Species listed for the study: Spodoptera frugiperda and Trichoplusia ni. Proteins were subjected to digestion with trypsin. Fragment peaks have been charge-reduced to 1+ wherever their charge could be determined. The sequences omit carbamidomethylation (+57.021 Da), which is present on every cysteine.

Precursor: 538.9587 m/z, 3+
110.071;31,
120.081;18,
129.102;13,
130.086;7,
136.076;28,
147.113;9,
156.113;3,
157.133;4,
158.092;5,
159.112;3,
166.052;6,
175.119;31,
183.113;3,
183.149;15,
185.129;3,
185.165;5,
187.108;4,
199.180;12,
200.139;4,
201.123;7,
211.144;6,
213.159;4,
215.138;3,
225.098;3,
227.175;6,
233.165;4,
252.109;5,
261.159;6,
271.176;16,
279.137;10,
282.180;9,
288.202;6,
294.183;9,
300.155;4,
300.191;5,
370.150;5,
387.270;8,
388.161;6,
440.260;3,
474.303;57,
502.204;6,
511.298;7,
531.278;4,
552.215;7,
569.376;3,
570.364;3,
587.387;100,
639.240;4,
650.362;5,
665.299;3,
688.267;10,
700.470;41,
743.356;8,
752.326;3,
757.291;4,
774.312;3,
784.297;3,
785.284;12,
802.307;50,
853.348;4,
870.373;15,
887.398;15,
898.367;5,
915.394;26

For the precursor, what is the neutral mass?
1613.854 Da [(m/z − 1.00728) × 3].

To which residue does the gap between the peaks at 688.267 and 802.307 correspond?
With a residue mass of 114.043, asparagine (N) matches the gap of 114.040.

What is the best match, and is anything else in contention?
YSHNGENIIISVLR [0.99]

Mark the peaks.
imm(H) = 110.071; imm(Y) = 136.076; y1-NH3 = 158.092; internal SV-CO = 159.112; y1 = 175.119; internal IS-H2O = 183.113; internal VL-CO = 185.165; internal SV = 187.108; internal II-CO = 199.180; internal IS = 201.123; internal VL = 213.159; internal SH = 225.098; internal II = 227.175; internal HN = 252.109; y2-NH3 = 271.176; internal ISV-H2O = 282.180; y2 = 288.202; internal ISV = 300.191; b3-H2O = 370.150; y3 = 387.270; b3 = 388.161; y4 = 474.303; b4 = 502.204; y5-H2O = 569.376; y5-NH3 = 570.364; y5 = 587.387; b6 = 688.267; y6 = 700.470; a7 = 774.312; b7-H2O = 784.297; b7-NH3 = 785.284; b7 = 802.307; a8 = 887.398; b8-NH3 = 898.367; b8 = 915.394

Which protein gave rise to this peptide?
SFRICE_013447 (SFRICE_013447, A0A2H1VTZ8, Spodoptera frugiperda), residues 95 to 108; the same sequence is also encoded elsewhere (other genes: 1).

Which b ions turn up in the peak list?
b3, b4, b6, b7 and b8.

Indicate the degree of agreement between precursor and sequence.
Since the calculated m/z is 538.9581, the error works out to +1.1 ppm.

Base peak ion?
m/z 587.387 is y5: the last 5 residues (ISVLR), charge 1+.